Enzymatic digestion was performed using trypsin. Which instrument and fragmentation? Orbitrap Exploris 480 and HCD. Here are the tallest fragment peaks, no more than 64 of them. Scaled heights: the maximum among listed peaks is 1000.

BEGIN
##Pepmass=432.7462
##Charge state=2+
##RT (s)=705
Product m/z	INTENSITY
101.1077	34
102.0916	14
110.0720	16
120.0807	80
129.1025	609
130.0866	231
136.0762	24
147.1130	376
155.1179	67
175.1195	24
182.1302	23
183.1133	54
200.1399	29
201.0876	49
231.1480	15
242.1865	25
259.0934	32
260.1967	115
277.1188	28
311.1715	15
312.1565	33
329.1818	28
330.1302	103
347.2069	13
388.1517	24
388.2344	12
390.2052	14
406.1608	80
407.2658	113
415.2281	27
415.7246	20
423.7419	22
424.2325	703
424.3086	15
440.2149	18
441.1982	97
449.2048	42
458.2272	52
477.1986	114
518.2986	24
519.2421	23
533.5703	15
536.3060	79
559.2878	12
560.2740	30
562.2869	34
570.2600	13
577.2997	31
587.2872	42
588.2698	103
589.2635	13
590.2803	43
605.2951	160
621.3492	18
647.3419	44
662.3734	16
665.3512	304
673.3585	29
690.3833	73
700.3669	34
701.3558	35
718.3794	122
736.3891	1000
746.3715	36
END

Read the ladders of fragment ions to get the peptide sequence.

The precursor at m/z 432.7462, charge 2+, has a neutral mass of 863.478 Da.

y ions read from the C-terminal end; the starting point is water plus a proton (19.018):
y1 147.1130: +128.0952 = K
y2 260.1967: +113.0837 = L/I
y3 407.2658: +147.0691 = F
y4 536.3060: +129.0402 = E
y5 665.3512: +129.0452 = E
y6 736.3891: +71.0379 = A
The gap from the last y ion to the whole peptide (MH+) is 128.10, which corresponds to K

b series read N-terminus first; origin at a proton (1.007):
b2 200.1399: +199.1326 = a gap (could be A + K, in either order)
b3 329.1818: +129.0419 = E
b4 458.2272: +129.0454 = E
b5 605.2951: +147.0679 = F
b6 718.3794: +113.0843 = L/I
Step from the last b ion to MH+ less water: 128.10 = K

The peptide in the match is KAEEFLK, at 863.475 Da by calculation. The masses do not tell L from I, so that choice is not read from the ladders.

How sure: 99%
Marked peaks:
- 101.11: a(1)
- 120.08: immonium F
- 129.10: y(1)-H2O
- 130.09: y(1)-NH3
- 147.11: y(1)
- 182.13: b(2)-H2O
- 183.11: b(2)-NH3
- 200.14: b(2)
- 201.09: AE internal
- 242.19: y(2)-H2O
- 259.09: EE internal
- 260.20: y(2)
- 277.12: EF internal
- 311.17: b(3)-H2O
- 312.16: b(3)-NH3
- 329.18: b(3)
- 330.13: AEE internal
- 388.15: EEF-H2O internal
- 390.21: EFL internal
- 406.16: EEF internal
- 407.27: y(3)
- 423.74: prec-H2O^2
- 424.23: prec-NH3^2
- 440.21: b(4)-H2O
- 441.20: b(4)-NH3
- 458.23: b(4)
- 477.20: AEEF internal
- 518.30: y(4)-H2O
- 519.24: EEFL internal
- 536.31: y(4)
- 577.30: a(5)
- 587.29: b(5)-H2O
- 588.27: b(5)-NH3
- 605.30: b(5)
- 647.34: y(5)-H2O
- 665.35: y(5)
- 690.38: a(6)
- 700.37: b(6)-H2O
- 701.36: b(6)-NH3
- 718.38: b(6)
- 736.39: y(6)